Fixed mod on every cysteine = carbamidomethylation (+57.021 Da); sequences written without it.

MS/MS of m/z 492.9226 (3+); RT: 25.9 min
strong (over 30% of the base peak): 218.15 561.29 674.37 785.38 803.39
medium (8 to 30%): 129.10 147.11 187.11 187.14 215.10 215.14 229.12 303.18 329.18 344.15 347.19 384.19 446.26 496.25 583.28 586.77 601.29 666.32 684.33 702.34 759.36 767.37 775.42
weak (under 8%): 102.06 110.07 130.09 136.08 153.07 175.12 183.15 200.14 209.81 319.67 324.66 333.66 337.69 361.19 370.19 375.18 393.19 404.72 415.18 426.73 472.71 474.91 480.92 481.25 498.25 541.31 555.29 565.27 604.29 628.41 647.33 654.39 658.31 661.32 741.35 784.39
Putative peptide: ELRDSTTIDVEAK
Posterior probability: 99%
Also possible: nothing close
Precursor mass error: -0.5 ppm; Share of listed intensity explained: 67%; Precursor neutral mass: 1475.746 Da; Order not fixed by the main ion series: E1-S5
Ion assignments:
147.11  y1
218.15  y2
347.19  y3
446.26  y4
561.29  y5
674.37  y6
337.69  y6^2+
775.42  y7
601.29  b5
702.34  b6
803.39  b7
129.10  y1-H2O
130.09  y1-NH3
200.14  y2-H2O
329.18  y3-H2O
496.25  b4-H2O
583.28  b5-H2O
684.33  b6-H2O
785.38  b7-H2O
393.19  b7-H2O^2+
102.06  a1
215.14  a2
187.11  DV-CO internal
215.10  DV internal
229.12  ID internal
344.15  DVE internal
415.18  DVEA internal
Further peaks fit a co-eluting peptide: GRVVEIYGPESSGK/3 at m/z 493.26, with b5 541.31, y6 604.29, b6 654.39, y7 661.32

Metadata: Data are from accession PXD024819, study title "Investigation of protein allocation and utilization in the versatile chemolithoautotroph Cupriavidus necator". Species of origin: Cupriavidus necator H16. Sample conditions: strain: H16 (DSM 428); genome: GCA_000009285.2; material: whole cells; setting: chemostat steady state; medium: minimal medium, ammonium limitation (fructose carbon source); dilution rate: 0.20 per hour. Protease used: trypsin. Instrument and fragmentation method: Q Exactive HF, HCD.